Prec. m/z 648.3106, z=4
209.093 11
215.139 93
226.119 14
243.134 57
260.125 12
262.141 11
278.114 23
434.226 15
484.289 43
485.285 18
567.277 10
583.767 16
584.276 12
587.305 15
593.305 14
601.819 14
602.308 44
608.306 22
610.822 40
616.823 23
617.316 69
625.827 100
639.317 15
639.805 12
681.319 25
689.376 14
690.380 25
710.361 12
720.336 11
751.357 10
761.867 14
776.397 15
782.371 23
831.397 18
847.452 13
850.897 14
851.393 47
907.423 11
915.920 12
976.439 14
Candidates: {"NKYEDTNKHLFGVDFTNADYAK": "uncertain"}
Precursor neutral mass: 2589.213 Da
Matched peaks:
- 681.319: y6
- 782.371: y7
- 831.397: b14^2+
- 976.439: b8-17
- 226.119: b2-17
- 567.277: y5

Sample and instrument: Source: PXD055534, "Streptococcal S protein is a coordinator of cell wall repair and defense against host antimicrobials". The sample is from Streptococcus pneumoniae D39. Sample conditions: strain: D39; material: cell lysate; medium: C+Y medium; time: exponential phase (OD600 0.2); extract: GFP-Trap pull-down. Proteins were proteolysed with trypsin. Instrument for these spectra: Orbitrap Exploris 480.